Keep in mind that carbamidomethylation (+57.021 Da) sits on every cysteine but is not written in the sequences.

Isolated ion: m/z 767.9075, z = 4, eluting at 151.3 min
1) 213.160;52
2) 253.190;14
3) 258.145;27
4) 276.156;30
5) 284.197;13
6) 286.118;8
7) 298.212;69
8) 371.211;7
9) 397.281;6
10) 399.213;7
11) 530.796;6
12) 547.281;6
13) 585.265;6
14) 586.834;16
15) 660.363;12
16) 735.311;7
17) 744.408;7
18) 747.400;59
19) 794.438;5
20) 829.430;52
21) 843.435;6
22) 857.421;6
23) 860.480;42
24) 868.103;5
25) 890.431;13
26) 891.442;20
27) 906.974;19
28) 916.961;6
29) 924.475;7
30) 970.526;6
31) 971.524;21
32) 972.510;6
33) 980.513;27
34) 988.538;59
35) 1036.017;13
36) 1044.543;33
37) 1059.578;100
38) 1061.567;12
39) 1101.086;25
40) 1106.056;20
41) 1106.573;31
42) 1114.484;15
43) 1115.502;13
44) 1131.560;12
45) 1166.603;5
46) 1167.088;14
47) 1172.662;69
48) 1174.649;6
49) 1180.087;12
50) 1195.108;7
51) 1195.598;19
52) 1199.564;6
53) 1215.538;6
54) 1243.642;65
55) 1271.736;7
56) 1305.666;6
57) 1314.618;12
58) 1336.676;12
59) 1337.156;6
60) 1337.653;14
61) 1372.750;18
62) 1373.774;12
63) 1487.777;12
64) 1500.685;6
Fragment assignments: y2 +EK = 276.156; y4 +RD = 547.281; y5 +L = 660.363; y6 +S = 747.400; y7 +L = 860.480; y8 +Q = 988.538; y9 +A = 1059.578; y10 +L = 1172.662; y10(2+) = 586.834; y11 +V = 1271.736; y16(2+) = 906.974; y17(2+) +F = 980.513; y18(2+) +Q = 1044.543; y19(2+) +L = 1101.086; y20(2+) +M = 1166.603; y21(2+) +G = 1195.108; y22(2+) +P = 1243.642; y22(3+) = 829.430; y24(2+) +AD = 1336.676; y24(3+) = 891.442; y25(3+) +V = 924.475; b3 +AII = 298.212; b4 +V = 397.281; y2-H2O = 258.145; y8-H2O = 970.526; y8-NH3 = 971.524; y18-NH3(2+) = 1036.017; int. IV = 213.160; int. IVA = 284.197
Match: AIIVADPGMLQFGFVDTVLAQLSLRDEK and a sodium ion in place of a proton (+21.982 Da), position not fixed by the fragments
Est. probability: 0.90
Protein's organism: Streptococcus mutans

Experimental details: The sample material stems from Streptococcus mutans serotype C. Streptococcus mutans wild type and deletion mutants of sortase A and the 4'-phosphopantetheinyl transferase Sfp were compared. These runs are the proteomes of cytoplasmic membrane preparations from each strain. The design tests how the gene deletions change the membrane proteome. The protease here was trypsin. Measured on Q Exactive HF.